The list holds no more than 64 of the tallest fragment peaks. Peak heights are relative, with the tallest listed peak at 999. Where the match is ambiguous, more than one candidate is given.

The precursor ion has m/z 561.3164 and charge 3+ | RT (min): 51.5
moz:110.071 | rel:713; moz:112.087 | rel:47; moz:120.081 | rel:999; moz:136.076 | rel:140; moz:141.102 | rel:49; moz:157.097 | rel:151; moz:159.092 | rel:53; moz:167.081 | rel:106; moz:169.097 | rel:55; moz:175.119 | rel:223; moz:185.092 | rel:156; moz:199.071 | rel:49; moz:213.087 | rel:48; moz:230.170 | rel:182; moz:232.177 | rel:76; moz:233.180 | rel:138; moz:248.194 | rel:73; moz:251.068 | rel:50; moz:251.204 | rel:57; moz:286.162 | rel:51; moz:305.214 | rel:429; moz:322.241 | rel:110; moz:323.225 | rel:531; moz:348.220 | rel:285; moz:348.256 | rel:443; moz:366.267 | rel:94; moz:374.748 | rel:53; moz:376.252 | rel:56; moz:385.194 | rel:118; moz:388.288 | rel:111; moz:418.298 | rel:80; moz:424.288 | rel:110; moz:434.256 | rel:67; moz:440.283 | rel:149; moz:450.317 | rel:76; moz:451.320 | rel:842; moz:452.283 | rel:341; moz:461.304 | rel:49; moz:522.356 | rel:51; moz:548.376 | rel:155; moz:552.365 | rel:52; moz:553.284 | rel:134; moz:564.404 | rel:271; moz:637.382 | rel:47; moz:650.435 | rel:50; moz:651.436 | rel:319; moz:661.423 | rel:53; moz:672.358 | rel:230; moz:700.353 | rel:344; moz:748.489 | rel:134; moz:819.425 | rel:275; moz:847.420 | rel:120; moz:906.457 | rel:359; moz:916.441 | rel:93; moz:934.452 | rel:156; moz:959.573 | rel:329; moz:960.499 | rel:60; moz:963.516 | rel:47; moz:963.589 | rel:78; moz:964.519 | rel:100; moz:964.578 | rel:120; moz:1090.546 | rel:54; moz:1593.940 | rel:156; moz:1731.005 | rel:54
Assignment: NNRPAFFSPSLK(tmtpro)
Assignment confidence: 99%
Modified residues: a TMTpro tag on K12
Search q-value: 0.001
Measured neutral mass: 1680.927 Da
Peaks accounted for:
451.320	y1
564.404	y2
651.436	y3
748.489	y4
374.748	y4²⁺
385.194	b3
553.284	b5
700.353	b6
847.420	b7
934.452	b8
964.578	y6-H2O
916.441	b8-H2O
672.358	a6
819.425	a7
906.457	a8
112.087	imm. R-NH3
120.081	imm. F
305.214	intact tag

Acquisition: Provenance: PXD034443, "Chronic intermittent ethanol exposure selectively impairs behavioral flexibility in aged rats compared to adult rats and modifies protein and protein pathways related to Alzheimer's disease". In terms of species, the sample is from Rattus norvegicus. Sample conditions: material: hippocampus; time: aged (70 weeks old at start); tmt mix: ethanol gavage and water gavage rats; fraction: 10. Digestion enzyme: trypsin. Instrument = Q Exactive HF.